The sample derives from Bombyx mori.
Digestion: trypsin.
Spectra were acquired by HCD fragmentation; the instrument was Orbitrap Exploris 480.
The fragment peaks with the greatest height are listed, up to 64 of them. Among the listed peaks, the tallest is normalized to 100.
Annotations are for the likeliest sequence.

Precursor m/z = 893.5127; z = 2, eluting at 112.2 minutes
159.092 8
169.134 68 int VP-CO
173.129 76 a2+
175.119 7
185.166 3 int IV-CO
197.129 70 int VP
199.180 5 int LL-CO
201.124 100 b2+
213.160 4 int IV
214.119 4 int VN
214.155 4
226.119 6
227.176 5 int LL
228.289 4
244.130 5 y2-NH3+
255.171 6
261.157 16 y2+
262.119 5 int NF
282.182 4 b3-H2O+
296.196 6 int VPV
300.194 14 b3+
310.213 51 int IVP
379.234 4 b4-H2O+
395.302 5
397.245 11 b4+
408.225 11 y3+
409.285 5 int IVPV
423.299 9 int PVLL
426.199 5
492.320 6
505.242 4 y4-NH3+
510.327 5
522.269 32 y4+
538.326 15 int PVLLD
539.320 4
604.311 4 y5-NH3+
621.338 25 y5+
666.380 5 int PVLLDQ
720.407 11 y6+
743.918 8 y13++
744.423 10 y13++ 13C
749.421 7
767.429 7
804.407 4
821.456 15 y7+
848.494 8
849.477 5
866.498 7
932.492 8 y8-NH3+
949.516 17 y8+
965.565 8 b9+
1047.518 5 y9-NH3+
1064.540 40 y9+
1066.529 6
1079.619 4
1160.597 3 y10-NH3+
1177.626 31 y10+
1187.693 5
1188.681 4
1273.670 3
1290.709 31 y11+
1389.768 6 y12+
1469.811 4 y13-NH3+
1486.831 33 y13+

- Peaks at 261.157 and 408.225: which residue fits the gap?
  A residue mass of 147.068, that of phenylalanine (F), matches the observed gap of 147.068.

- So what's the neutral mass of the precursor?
  Neutral mass = 2 × (m/z − 1.00728) = 1785.011 Da.

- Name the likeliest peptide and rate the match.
  * SIVPVLLDQTVVNFNK - near certain